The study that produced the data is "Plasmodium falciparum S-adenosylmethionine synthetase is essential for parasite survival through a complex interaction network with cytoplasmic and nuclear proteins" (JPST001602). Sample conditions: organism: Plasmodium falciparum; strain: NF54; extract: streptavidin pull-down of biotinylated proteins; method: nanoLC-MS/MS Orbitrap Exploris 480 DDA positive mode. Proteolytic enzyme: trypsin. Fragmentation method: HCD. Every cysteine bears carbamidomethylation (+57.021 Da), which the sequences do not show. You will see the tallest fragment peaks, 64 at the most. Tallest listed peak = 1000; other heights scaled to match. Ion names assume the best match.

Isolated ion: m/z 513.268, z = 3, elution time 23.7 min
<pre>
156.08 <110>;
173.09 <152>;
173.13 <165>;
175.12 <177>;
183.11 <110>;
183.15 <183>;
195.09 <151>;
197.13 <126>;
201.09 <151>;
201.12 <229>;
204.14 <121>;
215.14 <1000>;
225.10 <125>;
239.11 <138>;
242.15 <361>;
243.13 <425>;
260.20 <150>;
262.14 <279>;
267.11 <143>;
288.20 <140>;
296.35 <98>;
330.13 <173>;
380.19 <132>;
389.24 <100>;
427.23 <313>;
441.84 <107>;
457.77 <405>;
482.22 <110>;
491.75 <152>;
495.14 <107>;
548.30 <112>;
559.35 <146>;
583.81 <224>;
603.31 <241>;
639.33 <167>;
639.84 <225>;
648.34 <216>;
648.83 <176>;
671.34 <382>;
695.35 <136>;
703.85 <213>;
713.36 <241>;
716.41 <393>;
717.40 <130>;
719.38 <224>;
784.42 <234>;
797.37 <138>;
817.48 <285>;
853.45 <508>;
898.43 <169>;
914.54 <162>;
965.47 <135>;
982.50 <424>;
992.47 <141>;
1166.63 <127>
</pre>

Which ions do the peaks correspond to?
mz,ion
262.14,y2+
603.31,y5+
716.41,y6+
853.45,y7+
427.23,y7++
982.50,y8+
491.75,y8++
548.30,y9++
1166.63,y10+
583.81,y10++
648.34,y11++
243.13,b2+
965.47,y8-NH3+
639.33,y11-H2O++
703.85,y12-H2O++
215.14,a2+
173.09,internal EA-CO
201.09,internal EA
239.11,internal EH-CO
267.11,internal EH
330.13,internal EEA
380.19,internal IEH

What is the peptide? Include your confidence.
IEEAIEHINNLDK, very high

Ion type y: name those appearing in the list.
y2, y5, y6, y7, y8, y9, y10 and y11.

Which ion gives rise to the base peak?
You are looking at a2+ at m/z 215.14, which corresponds to the first 2 residues (IE), charge 1+, minus CO.

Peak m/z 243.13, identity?
You are looking at b2+ at m/z 243.13, which corresponds to the first 2 residues (IE), charge 1+.